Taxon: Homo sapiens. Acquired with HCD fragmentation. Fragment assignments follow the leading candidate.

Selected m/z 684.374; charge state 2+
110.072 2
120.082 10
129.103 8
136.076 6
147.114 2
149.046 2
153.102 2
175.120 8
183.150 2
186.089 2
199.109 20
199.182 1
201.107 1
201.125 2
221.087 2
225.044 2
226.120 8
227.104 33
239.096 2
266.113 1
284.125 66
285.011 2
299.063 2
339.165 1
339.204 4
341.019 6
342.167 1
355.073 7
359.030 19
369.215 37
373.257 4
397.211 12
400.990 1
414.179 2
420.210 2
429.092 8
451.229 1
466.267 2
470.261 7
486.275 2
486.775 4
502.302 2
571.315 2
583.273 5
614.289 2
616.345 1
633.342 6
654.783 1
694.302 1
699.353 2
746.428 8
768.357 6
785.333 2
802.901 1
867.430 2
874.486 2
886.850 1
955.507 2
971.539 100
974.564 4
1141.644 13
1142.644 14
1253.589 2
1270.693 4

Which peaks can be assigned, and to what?
| m/z | ion |
|---|---|
| 175.120 | y1 +R |
| 373.257 | y3 +VV |
| 502.302 | y4 +E |
| 633.342 | y5 +M |
| 746.428 | y6 +L |
| 874.486 | y7 +Q |
| 971.539 | y8 +P |
| 486.275 | y8^2 |
| 1141.644 | y10 +GL |
| 1270.693 | y11 +E |
| 227.104 | b2 +PE |
| 284.125 | b3 +G |
| 397.211 | b4 +L |
| 266.113 | b3-H2O |
| 199.109 | a2 |
| 369.215 | a4 |
| 226.120 | internal PQ |
| 339.204 | internal LPQ |
| 1142.644 | y10 iso1 |

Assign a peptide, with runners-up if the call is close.
PEGLPQLMEVVR
Estimated confidence: confident

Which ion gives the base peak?
m/z: 971.539 | Ion: y8 | Description: the last 8 residues (PQLMEVVR), charge 1+